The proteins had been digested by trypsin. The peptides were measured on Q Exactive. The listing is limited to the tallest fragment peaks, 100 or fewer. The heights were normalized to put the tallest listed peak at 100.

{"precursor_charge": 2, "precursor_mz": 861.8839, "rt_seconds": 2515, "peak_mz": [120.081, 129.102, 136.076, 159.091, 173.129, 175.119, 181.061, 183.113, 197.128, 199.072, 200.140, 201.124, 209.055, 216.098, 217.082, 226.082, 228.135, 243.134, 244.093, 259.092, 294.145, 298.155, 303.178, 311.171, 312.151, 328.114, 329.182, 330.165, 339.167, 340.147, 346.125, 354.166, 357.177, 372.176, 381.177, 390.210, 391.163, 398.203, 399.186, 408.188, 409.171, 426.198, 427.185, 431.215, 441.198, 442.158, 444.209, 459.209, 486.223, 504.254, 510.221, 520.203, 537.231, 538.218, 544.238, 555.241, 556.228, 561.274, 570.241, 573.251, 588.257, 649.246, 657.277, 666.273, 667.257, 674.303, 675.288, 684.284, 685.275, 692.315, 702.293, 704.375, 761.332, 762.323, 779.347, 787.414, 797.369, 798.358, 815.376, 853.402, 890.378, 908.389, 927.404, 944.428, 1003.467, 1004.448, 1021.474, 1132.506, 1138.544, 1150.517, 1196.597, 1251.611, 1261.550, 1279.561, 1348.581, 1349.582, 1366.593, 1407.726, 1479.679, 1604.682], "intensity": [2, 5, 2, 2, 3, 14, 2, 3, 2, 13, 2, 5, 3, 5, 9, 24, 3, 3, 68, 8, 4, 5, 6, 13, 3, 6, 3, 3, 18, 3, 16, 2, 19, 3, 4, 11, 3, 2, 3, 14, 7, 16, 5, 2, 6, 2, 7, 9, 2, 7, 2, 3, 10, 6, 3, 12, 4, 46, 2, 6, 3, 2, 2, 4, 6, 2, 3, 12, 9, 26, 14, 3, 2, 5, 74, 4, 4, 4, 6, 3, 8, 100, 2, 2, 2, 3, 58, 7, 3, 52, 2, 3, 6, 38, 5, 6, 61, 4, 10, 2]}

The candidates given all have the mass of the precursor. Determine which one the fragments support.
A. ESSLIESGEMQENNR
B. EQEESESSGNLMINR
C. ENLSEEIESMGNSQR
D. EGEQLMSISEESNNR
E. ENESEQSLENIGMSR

Answer: C
Per candidate, the matched b and y ions number 3 for A, 2 for B, 21 for C, 3 for D and 4 for E.

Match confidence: 99%
Ions assigned: y8 (908.389), y7 (779.347), b2 (244.093), y12 (1366.593), y9 (1021.474), y10 (1150.517), y5 (561.274), y11 (1279.561), y6 (692.315), b2-H2O (226.082), b3 (357.177), b3-H2O (339.167), internal SEE (346.125), b4-H2O (426.198), b6 (702.293), y1 (175.119), internal SE-H2O (199.072), b6-H2O (684.284), b5-H2O (555.241), y3 (390.210), y13 (1479.679), internal LSEE (459.209), b6-NH3 (685.275), internal SE (217.082), internal EE (259.092), y8-H2O (890.378), y4 (504.254), b4 (444.209), y10-H2O (1132.506), y12-H2O isotope (1349.582), b7 (815.376), b5 (573.251), y2 (303.178), internal SEE-H2O (328.114), y11-H2O (1261.550), internal LS (201.124), y12-H2O (1348.581), a2 (216.098), y7-NH3 (762.323), b4-NH3 (427.185), b5-NH3 (556.228), b7-NH3 (798.358), y14++ (797.369), internal LSE-H2O (312.151), internal NL (228.135), internal LS-H2O (183.113), y9-NH3 (1004.448), internal EEI (372.176), a3 (329.182), internal LS-CO (173.129), internal EI (243.134), y6-NH3 (675.288), b3-NH3 (340.147), internal LSE (330.165), y6-H2O (674.303), internal NL-CO (200.140), y7-H2O (761.332), b8-NH3 (927.404), y9-H2O (1003.467), b8 (944.428), internal EEI-H2O (354.166)